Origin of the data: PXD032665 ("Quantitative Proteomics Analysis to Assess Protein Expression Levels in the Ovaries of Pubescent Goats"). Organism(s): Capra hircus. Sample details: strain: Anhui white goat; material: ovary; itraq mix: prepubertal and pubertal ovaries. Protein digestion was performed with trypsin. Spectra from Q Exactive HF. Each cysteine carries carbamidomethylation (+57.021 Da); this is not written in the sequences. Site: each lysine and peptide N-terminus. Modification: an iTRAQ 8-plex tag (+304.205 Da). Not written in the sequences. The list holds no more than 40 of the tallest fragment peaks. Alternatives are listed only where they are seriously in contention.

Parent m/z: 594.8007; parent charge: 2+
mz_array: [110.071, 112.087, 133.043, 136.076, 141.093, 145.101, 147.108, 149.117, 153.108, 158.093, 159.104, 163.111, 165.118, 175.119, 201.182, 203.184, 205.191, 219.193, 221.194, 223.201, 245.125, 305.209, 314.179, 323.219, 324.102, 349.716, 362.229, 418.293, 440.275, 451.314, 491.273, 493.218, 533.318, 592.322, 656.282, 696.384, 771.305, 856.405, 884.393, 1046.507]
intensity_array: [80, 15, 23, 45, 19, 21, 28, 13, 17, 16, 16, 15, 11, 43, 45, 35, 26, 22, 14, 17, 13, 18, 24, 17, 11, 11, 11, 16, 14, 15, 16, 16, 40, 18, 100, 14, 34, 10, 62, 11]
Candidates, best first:
1) IDYCASR (confident, 98%)
Formula: C43[13C]7H81N14[15N]O16S; Error: -3.6 ppm; Protein match: Matrilin-2 (MATN2, A0A8C2P6P1); Position in protein: 364-370; Measured neutral mass: 1187.587 Da
Ions assigned: imm R-NH3 at 112.087 | imm C(cam) at 133.043 | imm Y at 136.076 | y1-NH3+ at 158.093 | y1+ at 175.119 | y2-NH3+ at 245.125 | cleaved tag at 305.209 | b1+ at 418.293 | y4+ at 493.218 | b2+ at 533.318 | y5+ at 656.282 | b3+ at 696.384 | y6+ at 771.305 | b4+ at 856.405